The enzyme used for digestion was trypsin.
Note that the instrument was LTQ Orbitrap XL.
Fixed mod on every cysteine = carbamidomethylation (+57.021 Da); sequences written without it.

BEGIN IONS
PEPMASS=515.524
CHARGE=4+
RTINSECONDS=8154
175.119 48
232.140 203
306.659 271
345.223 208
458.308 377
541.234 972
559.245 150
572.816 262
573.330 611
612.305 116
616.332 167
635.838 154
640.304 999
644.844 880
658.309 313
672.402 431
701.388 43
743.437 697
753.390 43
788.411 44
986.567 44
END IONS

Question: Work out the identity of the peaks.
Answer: 175.119 is y1, 232.140 is y2, 345.223 is y3, 458.308 is y4, 573.330 is y5, 672.402 is y6, 743.437 is y7, 986.567 is y9, 572.816 is y11 2+, 616.332 is y12 2+, 644.844 is y13 2+, 701.388 is y14 2+, 559.245 is b5, 658.309 is b6, 635.838 is y13-H2O 2+, 541.234 is b5-H2O, 640.304 is b6-H2O, 753.390 is b7-H2O

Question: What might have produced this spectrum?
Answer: EASRDVLGSSADKAVDLIGR
Match confidence: 0.99

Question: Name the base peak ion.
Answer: m/z 640.304 is identified as b6-H2O, representing the first 6 residues (EASRDV), charge 1+ after loss of water.